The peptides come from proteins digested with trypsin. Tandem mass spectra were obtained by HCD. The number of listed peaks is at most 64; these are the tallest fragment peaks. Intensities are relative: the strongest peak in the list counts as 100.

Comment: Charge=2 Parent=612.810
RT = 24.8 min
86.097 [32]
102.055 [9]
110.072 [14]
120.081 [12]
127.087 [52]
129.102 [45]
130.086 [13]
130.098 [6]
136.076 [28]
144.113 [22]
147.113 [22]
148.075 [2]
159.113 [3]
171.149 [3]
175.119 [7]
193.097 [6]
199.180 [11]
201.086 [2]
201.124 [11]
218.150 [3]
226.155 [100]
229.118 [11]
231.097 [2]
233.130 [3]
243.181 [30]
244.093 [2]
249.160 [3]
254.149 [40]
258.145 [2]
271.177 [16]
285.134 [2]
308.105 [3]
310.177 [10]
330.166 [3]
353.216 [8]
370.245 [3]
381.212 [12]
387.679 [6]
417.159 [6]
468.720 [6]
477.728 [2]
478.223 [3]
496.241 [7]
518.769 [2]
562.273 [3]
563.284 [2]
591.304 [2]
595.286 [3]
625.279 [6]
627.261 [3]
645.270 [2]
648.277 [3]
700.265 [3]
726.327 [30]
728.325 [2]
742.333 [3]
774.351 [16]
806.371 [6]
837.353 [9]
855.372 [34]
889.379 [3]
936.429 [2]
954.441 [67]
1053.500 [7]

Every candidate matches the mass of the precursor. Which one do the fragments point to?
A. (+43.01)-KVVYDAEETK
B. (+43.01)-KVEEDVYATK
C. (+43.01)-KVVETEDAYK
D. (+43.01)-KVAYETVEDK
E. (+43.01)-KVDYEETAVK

Chosen: C ((+43.01)-KVVETEDAYK). A count of matched b and y ions gives 7 for A, 5 for B, 12 for C, 6 for D and 5 for E.

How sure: 0.95
Fragment assignments:
147.113 y1
310.177 y2
381.212 y3
496.241 y4
625.279 y5
726.327 y6
855.372 y7
954.441 y8
477.728 y8^2+
1053.500 y9
271.177 b2
370.245 b3
129.102 y1-H2O
130.086 y1-NH3
478.223 y4-H2O
837.353 y7-H2O
936.429 y8-H2O
468.720 y8-H2O^2+
254.149 b2-NH3
353.216 b3-NH3
144.113 a1
243.181 a2
201.124 int VE-CO
229.118 int VE
231.097 int ET
330.166 int VET
417.159 int TEDA
102.055 immonium E
136.076 immonium Y